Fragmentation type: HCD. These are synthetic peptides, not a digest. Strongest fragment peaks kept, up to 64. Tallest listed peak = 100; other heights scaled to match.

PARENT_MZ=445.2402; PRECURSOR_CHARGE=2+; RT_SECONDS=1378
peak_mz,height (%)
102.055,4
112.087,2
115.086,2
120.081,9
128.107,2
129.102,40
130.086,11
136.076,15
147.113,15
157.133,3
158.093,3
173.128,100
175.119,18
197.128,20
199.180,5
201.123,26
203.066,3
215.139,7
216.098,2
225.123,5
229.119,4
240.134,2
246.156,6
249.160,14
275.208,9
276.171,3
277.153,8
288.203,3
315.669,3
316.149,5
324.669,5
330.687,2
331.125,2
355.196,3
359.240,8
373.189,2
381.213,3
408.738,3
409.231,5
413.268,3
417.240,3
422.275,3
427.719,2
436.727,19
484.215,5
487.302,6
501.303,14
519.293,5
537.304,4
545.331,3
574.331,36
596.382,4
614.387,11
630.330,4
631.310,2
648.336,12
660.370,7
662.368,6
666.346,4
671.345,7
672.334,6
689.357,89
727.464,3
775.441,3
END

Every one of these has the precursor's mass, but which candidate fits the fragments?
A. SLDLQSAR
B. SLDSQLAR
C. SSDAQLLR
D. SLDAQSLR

Select B (SLDSQLAR). Count of matched b and y ions: 6 for A, 8 for B, 2 for C and 6 for D.

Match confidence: 99%
Assignments: {"immonium R-NH3": 112.087, "y1-NH3": 158.093, "a2": 173.128, "y1": 175.119, "b2": 201.123, "int(DS)": 203.066, "int(SQ)": 216.098, "int(LD)": 229.119, "y2": 246.156, "b3": 316.149, "int(DSQ)": 331.125, "y3": 359.240, "precursor-NH3^2+": 436.727, "y4": 487.302, "y5": 574.331, "y6-H2O": 671.345, "y6-NH3": 672.334, "y6": 689.357}